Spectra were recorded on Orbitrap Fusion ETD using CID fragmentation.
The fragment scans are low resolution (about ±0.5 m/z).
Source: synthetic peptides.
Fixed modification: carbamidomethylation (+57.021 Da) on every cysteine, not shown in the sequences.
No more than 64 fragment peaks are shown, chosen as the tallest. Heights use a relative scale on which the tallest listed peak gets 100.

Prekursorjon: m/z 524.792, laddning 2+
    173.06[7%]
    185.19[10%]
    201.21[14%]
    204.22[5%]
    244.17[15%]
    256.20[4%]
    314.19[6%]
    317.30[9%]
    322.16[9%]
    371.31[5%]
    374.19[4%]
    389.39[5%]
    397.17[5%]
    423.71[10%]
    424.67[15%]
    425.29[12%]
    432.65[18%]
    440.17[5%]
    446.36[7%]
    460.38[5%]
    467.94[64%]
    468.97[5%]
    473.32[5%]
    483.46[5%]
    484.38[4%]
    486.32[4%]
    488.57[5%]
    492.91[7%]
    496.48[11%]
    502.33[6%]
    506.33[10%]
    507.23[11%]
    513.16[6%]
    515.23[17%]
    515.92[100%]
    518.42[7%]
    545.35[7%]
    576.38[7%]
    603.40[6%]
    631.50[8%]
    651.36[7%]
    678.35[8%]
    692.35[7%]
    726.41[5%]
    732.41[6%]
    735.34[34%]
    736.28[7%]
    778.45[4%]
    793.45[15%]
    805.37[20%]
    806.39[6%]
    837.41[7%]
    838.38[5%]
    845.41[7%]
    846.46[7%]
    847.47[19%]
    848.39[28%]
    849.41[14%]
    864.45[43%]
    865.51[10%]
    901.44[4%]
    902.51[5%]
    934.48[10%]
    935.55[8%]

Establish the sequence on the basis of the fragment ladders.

A precursor at m/z 524.792 with charge 2+ means a neutral mass of 1047.569 Da.

From a start of water plus a proton (19.018), the y ions read from the C-terminal end:
y2 204.22: +185.20 = a gap that could be A + N, or G + K/Q
y3 317.30: +113.08 = L/I
y4 446.36: +129.06 = E
y5 545.35: +98.99 = V
y6 692.35: +147.00 = a gap consistent with F, or M(+15.99)
y7 793.45: +101.10 = T
y8 864.45: +71.00 = A
Final y -> MH+: 184.13 = a gap that could be A + L/I, or P + S

b series, N-terminal end first, starting from the mass of a proton (1.007):
b2 185.19: +184.18 = a gap that could be A + L/I, or P + S
b3 256.20: +71.01 = A
b(n) 603.40: +347.20 = residues not identified by this step
b(n) 732.41: +129.01 = E
b(n) 845.41: +113.00 = L/I
b(n) 902.51: +57.10 = G
Last b ion to MH+ minus water: 128.06 = K/Q

What the steps support is <gap 184.18>AT<gap 147.00>VELG(K/Q); they leave the rest open. Read L as L or I.

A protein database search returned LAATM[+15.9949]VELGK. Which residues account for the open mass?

Gap 184.18 -> LA (184.121)
Gap 147.00 -> M[+15.9949] (147.035)
Its calculated mass is 1047.563 Da, and the precursor gives 1047.569.

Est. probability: 99%
Peak assignments: 185.19 -> b2, 204.22 -> y2, 256.20 -> b3, 317.30 -> y3, 446.36 -> y4, 486.32 -> b5-H2O, 515.92 -> parent-H2O++, 545.35 -> y5, 603.40 -> b6, 692.35 -> y6, 732.41 -> b7, 793.45 -> y7, 845.41 -> b8, 846.46 -> y8-H2O, 847.47 -> y8-NH3, 864.45 -> y8, 865.51 -> y8 isotope, 902.51 -> b9